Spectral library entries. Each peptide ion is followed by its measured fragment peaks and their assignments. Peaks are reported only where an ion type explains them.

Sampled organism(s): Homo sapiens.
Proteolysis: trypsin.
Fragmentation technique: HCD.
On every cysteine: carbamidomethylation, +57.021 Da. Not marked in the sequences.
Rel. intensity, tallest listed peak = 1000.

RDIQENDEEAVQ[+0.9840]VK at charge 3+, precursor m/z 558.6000
143.118 (136) int(AV-CO)
147.113 (240) y1
171.113 (61) int(AV)
201.087 (43) int(EA)
201.123 (125) int(DI-CO)
217.081 (43) int(DE-CO)
229.118 (130) int(DI)
230.077 (59) int(ND)
245.077 (119) int(DE)
246.181 (446) y2
255.108 (56) b2-NH3
272.134 (601) b2
300.154 (232) int(EAV)
357.215 (404) y3-H2O
359.118 (64) int(END)
375.225 (277) y3
385.219 (720) b3
429.199 (159) int(EEAV)
436.199 (134) b7(2+)
474.292 (408) y4
513.278 (1000) b4
545.328 (667) y5
614.327 (253) a5
625.295 (69) b5-NH3
642.321 (613) b5
656.360 (175) y6-H2O
674.372 (616) y6
739.337 (151) b6-NH3
756.371 (235) b6
785.399 (137) y7-H2O
803.416 (259) y7
854.367 (128) b7-NH3
871.387 (509) b7
900.432 (56) y8-H2O
918.443 (281) y8
983.404 (98) b8-NH3
1000.435 (173) b8
1032.490 (56) y9
Posterior probability: 90%

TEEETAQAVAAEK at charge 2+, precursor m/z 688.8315
129.102 (23) y1-H2O
147.113 (52) y1
203.103 (458) a2
231.098 (1000) b2
241.083 (54) int(EE-H2O)
258.147 (37) y2-H2O
259.092 (46) int(EE)
276.156 (89) y2
342.132 (127) b3-H2O
347.194 (257) y3
360.141 (431) b3
418.231 (558) y4
489.182 (258) b4
517.300 (149) y5
564.778 (53) y11-H2O(2+)
573.789 (83) y11(2+)
588.336 (285) y6
590.231 (177) b5
643.259 (59) b6-H2O
661.274 (55) b6
679.826 (427) precursor-H2O(2+)
716.398 (408) y7
787.432 (621) y8
842.358 (53) b8-H2O
860.363 (54) b8
888.478 (667) y9
959.428 (73) b9
1017.514 (408) y10
1146.562 (753) y11
Posterior probability: 99%

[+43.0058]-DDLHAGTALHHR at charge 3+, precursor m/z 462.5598
110.072 (1000) imm. H
131.045 (94) a1
158.092 (44) y1-NH3
159.040 (157) b1
175.119 (422) y1
181.108 (60) int(HA-CO)
209.103 (159) int(HA)
225.122 (332) y3(2+)
251.150 (104) int(LH)
274.067 (96) b2
275.125 (61) int(HH)
281.665 (68) y4(2+)
312.177 (379) y2
317.182 (52) y5(2+)
333.846 (321) y9(3+)
366.177 (42) int(DLH)
367.706 (50) y6(2+)
371.540 (117) y10(3+)
396.218 (83) y7(2+)
409.881 (41) y11(3+)
410.215 (50) y11(3+) isotope
422.729 (55) y8-H2O(2+)
431.735 (224) y8(2+)
449.236 (458) y3
456.557 (53) precursor-H2O(3+)
456.886 (56) precursor-NH3(3+)
491.260 (76) y9-H2O(2+)
500.265 (323) y9(2+)
524.208 (80) b4
562.321 (106) y4
595.245 (62) b5
633.356 (92) y5
735.299 (61) b7-H2O
791.426 (160) y7
806.343 (97) b8-H2O
824.346 (40) b8
862.466 (110) y8
Posterior probability: 99%

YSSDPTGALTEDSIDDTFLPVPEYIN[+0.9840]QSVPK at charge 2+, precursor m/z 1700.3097
199.107 (47) int(PT)
227.102 (68) int(PE)
244.165 (322) y2
327.166 (115) int(PTGA)
390.165 (162) int(PEY)
430.266 (70) y4
440.251 (79) int(PTGAL)
453.161 (61) b4
503.251 (106) int(PEYI)
541.299 (81) y5-NH3
558.329 (149) y5
618.276 (151) int(PEYIN[+0.9840])
673.354 (182) y6
699.377 (49) int(PVPEYI)
708.281 (47) b7
746.337 (128) int(PEYIN[+0.9840]Q)
761.311 (63) b8-H2O
779.321 (183) b8
786.427 (56) y7
874.389 (51) b9-H2O
892.404 (157) b9
949.500 (109) y8
975.439 (57) b10-H2O
993.456 (64) b10
1122.491 (54) b11
1157.590 (43) y10-H2O
1158.583 (47) y10-NH3
1175.594 (882) y10
1237.525 (68) b12
1371.718 (1000) y12
1419.636 (51) b14-H2O
1484.805 (204) y13
1631.873 (78) y14
1632.888 (90) y14 isotope
1732.925 (93) y15
1847.951 (67) y16
1962.979 (95) y17
2163.070 (45) y19
2164.076 (71) y19 isotope
2278.112 (43) y20
2279.110 (72) y20 isotope
2508.208 (52) y22
Posterior probability: 98%

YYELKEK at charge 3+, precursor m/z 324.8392
129.102 (268) y1-H2O
130.086 (66) y1-NH3
136.076 (1000) imm. Y
147.113 (59) y1
242.186 (43) int(LK)
258.145 (134) y2-H2O
259.171 (17) y4(2+)
265.118 (220) int(YE-CO)
276.155 (97) y2
293.113 (116) int(YE)
299.140 (80) a2
314.686 (64) y5-H2O(2+)
353.218 (27) int(ELK-H2O)
371.230 (65) int(ELK)
386.239 (26) y3-H2O
404.250 (78) y3
405.226 (42) y6(2+)
499.324 (29) y4-H2O
500.270 (27) int(ELKE)
517.335 (191) y4
628.368 (43) y5-H2O
646.377 (86) y5
Posterior probability: 99%